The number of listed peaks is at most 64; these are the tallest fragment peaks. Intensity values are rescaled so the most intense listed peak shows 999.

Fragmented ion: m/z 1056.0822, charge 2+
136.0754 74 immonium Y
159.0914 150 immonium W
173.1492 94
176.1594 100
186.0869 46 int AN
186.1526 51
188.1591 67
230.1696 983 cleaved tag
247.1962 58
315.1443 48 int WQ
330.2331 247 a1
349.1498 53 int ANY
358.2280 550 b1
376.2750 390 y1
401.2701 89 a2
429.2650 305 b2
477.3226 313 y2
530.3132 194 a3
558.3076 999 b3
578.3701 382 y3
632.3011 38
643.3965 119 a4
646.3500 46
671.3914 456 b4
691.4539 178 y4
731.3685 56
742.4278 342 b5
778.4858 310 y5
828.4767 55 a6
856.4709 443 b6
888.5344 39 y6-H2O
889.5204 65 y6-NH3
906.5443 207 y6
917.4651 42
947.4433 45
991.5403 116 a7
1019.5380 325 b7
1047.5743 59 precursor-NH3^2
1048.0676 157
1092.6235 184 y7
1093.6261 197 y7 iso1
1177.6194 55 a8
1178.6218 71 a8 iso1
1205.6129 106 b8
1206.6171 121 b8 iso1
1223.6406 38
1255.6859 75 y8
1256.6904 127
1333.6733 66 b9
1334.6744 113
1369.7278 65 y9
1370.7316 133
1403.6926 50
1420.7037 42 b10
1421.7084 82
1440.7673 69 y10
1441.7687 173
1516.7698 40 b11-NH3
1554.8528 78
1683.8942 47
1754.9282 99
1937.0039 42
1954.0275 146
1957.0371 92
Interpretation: (tmt)-QAEIANYWQSLTTK(tmt)
ID confidence: high, 99%
Not ruled out: none
Precursor mass error: +1.6 ppm
Explained intensity: 81%
Bond coverage: 13 of 13
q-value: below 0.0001
Neutral mass: 2110.150 Da
Residues the ladder does not order: none

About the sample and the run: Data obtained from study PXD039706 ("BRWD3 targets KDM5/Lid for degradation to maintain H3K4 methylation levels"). This sample is of Drosophila melanogaster origin. Sample details: material: embryos; time: 18-24 h after egg laying; extract: anti-HA immunoprecipitation; mixed conditions: BRWD3-HA IP and Oregon-R control IP, 3 replicates each. Peptides were produced with trypsin as the protease. These are HCD spectra acquired on Orbitrap Fusion.